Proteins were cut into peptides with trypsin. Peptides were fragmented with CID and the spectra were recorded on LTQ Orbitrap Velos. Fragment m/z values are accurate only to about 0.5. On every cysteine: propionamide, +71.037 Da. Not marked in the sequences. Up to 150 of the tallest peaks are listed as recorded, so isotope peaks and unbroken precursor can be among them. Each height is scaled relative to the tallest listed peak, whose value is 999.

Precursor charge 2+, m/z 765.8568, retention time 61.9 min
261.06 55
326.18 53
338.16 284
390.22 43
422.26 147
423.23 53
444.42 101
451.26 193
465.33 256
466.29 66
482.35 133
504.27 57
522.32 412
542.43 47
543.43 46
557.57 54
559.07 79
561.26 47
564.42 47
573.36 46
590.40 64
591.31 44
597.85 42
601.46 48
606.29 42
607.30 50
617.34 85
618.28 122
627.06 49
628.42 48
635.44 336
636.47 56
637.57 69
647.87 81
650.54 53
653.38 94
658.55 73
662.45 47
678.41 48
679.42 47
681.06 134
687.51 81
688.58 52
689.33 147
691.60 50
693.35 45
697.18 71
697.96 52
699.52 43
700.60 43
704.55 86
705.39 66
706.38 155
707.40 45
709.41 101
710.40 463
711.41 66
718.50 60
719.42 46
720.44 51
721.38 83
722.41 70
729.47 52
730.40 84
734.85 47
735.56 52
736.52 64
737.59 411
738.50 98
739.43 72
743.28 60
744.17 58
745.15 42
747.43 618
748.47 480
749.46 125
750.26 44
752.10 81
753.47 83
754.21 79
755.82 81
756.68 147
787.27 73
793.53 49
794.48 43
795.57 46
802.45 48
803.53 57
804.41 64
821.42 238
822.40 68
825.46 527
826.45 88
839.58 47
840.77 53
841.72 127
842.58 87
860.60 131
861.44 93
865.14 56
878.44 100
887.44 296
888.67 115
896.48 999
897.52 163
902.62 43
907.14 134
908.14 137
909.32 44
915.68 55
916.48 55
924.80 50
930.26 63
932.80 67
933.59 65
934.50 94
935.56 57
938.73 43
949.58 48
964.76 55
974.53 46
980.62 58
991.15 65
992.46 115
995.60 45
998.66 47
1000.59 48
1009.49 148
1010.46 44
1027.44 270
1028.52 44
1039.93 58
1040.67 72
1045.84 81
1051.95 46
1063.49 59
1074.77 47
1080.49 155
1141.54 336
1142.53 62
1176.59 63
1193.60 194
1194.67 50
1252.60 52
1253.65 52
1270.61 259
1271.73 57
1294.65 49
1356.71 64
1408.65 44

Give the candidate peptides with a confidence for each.
1. LFENMADGMAIYR | very strong, 99%

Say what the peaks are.
338.16 → y2
451.26 → y3
522.32 → y4
653.38 → y5
710.40 → y6
825.46 → y7
896.48 → y8
1027.44 → y9
1141.54 → y10
1270.61 → y11
709.41 → y12++
390.22 → b3
504.27 → b4
706.38 → b6
821.42 → b7
878.44 → b8
1009.49 → b9
1080.49 → b10
1193.60 → b11
1356.71 → b12
693.35 → y6-NH3
1252.60 → y11-H2O
617.34 → b5-H2O
618.28 → b5-NH3
689.33 → b6-NH3
804.41 → b7-NH3
992.46 → b9-NH3
1063.49 → b10-NH3
1176.59 → b11-NH3
607.30 → a5
635.44 → b5 or y5-H2O
707.40 → b6 isotope
711.41 → y6 isotope
822.40 → b7 isotope
826.45 → y7 isotope
897.52 → y8 isotope
1028.52 → y9 isotope
1142.53 → y10 isotope
1194.67 → b11 isotope
1271.73 → y11 isotope

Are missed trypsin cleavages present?
It has none.

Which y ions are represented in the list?
y2, y3, y4, y5, y6, y7, y8, y9, y10, y11 and y12.